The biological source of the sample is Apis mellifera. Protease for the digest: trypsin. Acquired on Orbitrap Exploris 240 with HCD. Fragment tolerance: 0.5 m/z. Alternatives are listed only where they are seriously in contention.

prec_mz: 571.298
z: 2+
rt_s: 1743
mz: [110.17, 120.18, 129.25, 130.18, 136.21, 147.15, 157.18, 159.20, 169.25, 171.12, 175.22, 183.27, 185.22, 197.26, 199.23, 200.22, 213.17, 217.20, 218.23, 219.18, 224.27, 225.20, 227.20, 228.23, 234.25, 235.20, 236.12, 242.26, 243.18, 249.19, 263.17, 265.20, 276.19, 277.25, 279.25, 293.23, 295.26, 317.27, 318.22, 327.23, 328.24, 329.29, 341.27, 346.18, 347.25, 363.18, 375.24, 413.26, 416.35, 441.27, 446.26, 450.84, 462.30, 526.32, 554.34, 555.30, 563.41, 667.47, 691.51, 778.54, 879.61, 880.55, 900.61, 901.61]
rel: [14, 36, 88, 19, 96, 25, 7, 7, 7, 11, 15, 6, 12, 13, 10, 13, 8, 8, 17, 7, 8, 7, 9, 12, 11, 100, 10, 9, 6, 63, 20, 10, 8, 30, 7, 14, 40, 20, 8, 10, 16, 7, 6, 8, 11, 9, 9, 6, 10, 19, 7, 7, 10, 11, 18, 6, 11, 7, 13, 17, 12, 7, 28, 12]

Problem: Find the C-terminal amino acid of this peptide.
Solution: Lysine, i.e. K.

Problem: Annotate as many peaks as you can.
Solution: 147.15 y1 | 218.23 y2 | 317.27 y3 | 416.35 y4 | 563.41 y5 | 691.51 y7 | 778.54 y8 | 879.61 y9 | 263.17 b2 | 129.25 y1-18 | 200.22 y2-18 | 346.18 b3-18 | 235.20 a2 | 120.18 imm(F) | 880.55 y9 isotope

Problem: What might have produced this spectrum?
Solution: DFTSGAFVVAK
Match probability: 99%

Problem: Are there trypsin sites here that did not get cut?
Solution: No missed sites.